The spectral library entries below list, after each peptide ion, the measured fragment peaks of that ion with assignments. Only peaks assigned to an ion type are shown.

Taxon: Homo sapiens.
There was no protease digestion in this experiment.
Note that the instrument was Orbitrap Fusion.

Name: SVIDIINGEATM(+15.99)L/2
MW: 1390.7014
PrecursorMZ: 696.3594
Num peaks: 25
114.091 26 y1-H2O
159.113 60 a2
187.107 38 b2
215.139 20 y2-CH4SO
229.118 13 internal ID
279.137 36 y2
300.193 11 b3
380.186 26 y3
415.219 54 b4
451.221 34 y4
510.292 23 b5-H2O
528.302 48 b5
637.289 19 y6
641.390 47 b6
687.356 14 prec-H2O(2+)
687.848 36 prec-NH3(2+)
733.323 17 y7-H2O
751.329 68 y7
755.431 14 b7
864.415 61 y8
941.495 22 b9
1012.532 47 b10
1092.525 21 y10
1242.605 56 b12-H2O
1391.714 100 prec
Probability: 99%